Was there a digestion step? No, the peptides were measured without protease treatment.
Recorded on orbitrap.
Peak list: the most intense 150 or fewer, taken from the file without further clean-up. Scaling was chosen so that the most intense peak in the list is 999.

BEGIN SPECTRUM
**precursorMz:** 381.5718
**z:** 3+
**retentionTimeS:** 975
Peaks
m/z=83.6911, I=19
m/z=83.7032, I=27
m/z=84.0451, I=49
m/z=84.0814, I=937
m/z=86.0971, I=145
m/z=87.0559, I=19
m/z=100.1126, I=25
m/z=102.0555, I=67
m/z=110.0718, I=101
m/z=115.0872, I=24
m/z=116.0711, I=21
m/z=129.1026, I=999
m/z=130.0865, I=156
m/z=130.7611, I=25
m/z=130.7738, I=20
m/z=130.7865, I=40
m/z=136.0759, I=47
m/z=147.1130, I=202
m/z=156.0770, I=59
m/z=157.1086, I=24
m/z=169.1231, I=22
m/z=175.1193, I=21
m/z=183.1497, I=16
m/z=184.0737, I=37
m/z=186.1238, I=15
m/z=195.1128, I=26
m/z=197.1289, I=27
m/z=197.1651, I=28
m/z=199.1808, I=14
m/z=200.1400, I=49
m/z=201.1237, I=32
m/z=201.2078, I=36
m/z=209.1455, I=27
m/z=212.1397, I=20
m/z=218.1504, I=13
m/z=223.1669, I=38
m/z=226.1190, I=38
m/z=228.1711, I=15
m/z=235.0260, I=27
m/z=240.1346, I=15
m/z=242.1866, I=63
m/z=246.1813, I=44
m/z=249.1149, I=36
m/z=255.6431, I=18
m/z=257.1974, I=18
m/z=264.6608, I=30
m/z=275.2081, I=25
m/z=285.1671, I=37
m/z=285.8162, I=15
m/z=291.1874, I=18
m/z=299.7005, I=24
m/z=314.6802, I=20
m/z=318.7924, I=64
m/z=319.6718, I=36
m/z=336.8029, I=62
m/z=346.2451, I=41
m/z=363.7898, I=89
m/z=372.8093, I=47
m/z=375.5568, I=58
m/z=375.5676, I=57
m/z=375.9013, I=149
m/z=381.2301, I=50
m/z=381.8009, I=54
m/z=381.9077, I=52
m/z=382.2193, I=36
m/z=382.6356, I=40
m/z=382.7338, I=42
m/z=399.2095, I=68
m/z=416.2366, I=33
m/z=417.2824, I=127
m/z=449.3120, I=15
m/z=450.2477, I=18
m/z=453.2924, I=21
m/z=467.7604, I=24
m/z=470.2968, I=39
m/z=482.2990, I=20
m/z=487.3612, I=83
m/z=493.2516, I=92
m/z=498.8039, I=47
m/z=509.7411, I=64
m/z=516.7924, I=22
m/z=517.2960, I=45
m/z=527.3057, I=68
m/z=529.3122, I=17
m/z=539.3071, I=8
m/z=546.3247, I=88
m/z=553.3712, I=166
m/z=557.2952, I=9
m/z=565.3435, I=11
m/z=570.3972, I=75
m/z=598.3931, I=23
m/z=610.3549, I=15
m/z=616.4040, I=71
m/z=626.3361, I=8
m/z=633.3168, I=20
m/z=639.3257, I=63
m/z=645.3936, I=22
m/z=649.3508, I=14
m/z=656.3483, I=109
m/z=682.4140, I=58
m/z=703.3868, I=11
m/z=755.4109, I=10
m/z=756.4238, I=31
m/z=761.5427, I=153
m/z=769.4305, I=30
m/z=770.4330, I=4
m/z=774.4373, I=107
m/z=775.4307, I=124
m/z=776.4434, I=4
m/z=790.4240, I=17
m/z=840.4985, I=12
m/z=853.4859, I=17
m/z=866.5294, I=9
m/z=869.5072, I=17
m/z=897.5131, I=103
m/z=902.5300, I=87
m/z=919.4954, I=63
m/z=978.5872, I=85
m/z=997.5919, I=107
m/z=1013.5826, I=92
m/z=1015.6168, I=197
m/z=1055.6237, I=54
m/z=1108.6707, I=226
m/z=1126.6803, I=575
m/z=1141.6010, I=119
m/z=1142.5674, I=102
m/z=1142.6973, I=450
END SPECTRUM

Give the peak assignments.
147.1130: y1 +K, 246.1813: y2 +V, 487.3612: y4 +LK, 616.4040: y5 +E, 285.1671: b2 +RQ, 399.2095: b3 +N, 527.3057: b4 +K, 656.3483: b5 +E, 769.4305: b6 +L, 498.8039: b8^2+ +KV, 129.1026: y1-H2O, 130.0865: y1-NH3, 228.1711: y2-H2O, 598.3931: y5-H2O, 299.7005: y5-H2O^2+, 255.6431: b4-NH3^2+, 639.3257: b5-NH3, 319.6718: b5-H2O^2+, 978.5872: b8-H2O, 375.5676: precursor-H2O^3+, 1142.6973: precursor, 84.0451: Imm-E-H2O, 84.0814: Imm-K-NH3, 86.0971: Imm-L/I, 87.0559: Imm-N, 102.0555: Imm-E, 770.4330: b6 13C

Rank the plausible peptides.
{"RQNKELKVK": "99%"}

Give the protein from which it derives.
Myosin-9 (MYH9, P35579), residues 1785 to 1793.

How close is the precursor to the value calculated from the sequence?
That is an error of +0.4 ppm, since the calculated m/z is 381.5717.